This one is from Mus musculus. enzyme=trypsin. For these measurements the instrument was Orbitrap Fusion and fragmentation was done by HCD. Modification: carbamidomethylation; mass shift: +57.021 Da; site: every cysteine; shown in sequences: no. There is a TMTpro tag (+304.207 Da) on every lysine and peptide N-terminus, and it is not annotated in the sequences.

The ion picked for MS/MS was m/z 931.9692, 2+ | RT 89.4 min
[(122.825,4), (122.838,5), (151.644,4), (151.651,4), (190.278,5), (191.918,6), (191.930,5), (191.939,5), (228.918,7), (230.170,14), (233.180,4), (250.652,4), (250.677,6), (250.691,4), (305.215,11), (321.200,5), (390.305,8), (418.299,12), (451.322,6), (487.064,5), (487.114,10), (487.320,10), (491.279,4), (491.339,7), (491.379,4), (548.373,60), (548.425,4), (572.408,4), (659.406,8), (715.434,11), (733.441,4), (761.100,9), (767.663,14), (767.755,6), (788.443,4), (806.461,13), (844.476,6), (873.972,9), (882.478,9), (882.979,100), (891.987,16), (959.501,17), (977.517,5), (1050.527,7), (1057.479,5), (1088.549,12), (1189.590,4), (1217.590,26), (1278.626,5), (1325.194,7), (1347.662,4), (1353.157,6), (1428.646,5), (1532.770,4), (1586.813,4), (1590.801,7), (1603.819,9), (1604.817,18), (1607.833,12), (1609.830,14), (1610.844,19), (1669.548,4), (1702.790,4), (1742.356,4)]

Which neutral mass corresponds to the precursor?
The m/z less the proton mass (1.00728), all multiplied by 2, is 1861.924 Da.

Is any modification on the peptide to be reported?
Yes. Mods: phosphorylation on S2.

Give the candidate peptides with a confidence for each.
LS[+79.9663]LDEDEEPK, probability 99%

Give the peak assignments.
305.215 = intact tag, 390.305 = a1+, 418.299 = b1+, 451.322 = y1+, 487.320 = b2-H3PO4+, 548.373 = y2+, 659.406 = y3-H2O+, 715.434 = b4-H3PO4+, 788.443 = y4-H2O+, 806.461 = y4+, 844.476 = b5-H3PO4+, 882.979 = p-H3PO4++, 959.501 = b6-H3PO4+, 1050.527 = y6+, 1057.479 = b6+, 1088.549 = b7-H3PO4+, 1217.590 = b8-H3PO4+, 1347.662 = y9-H3PO4+